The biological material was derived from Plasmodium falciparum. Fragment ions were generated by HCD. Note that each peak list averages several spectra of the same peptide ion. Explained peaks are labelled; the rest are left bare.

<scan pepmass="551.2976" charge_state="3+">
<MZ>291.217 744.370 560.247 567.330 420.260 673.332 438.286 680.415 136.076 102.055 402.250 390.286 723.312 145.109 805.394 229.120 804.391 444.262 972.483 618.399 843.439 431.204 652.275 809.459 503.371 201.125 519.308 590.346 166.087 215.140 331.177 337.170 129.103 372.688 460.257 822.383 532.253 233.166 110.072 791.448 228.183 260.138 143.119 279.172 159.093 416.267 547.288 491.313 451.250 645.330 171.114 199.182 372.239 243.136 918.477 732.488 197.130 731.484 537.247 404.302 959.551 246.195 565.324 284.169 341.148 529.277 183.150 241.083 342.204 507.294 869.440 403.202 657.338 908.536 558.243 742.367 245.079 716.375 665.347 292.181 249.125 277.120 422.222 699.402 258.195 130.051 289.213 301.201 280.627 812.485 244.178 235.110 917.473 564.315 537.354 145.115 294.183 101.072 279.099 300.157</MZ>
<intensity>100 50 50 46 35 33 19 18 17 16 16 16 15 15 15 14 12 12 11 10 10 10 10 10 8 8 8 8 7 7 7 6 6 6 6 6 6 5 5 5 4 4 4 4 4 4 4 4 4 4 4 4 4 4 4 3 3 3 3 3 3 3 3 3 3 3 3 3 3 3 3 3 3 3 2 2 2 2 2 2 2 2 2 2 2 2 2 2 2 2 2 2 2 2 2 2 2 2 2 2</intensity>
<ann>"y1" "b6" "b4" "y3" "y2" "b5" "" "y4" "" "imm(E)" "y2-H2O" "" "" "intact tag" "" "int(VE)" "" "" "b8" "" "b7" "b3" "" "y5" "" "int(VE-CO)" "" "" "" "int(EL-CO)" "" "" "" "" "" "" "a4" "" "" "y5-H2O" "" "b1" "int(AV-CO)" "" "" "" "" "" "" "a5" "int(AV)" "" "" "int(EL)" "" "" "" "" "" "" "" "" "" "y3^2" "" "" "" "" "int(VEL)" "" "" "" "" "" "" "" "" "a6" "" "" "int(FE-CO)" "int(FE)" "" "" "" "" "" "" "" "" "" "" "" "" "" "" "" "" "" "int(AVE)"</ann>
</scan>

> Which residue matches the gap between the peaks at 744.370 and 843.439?
Subtraction gives 99.069, which matches the residue mass of valine (V) (99.068).

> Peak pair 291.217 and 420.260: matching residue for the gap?
A residue mass of 129.043, that of glutamate (E), matches the observed gap of 129.043.

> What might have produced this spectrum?
[+144.1021]-DGNELAVELFEK[+144.1021]
Reliability: 0.99

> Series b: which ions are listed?
b1, b3, b4, b5, b6, b7 and b8.

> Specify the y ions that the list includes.
y1, y2, y3, y4 and y5.

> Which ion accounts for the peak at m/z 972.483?
m/z 972.483 corresponds to b8, i.e. the first 8 residues (DGNELAVE), charge 1+.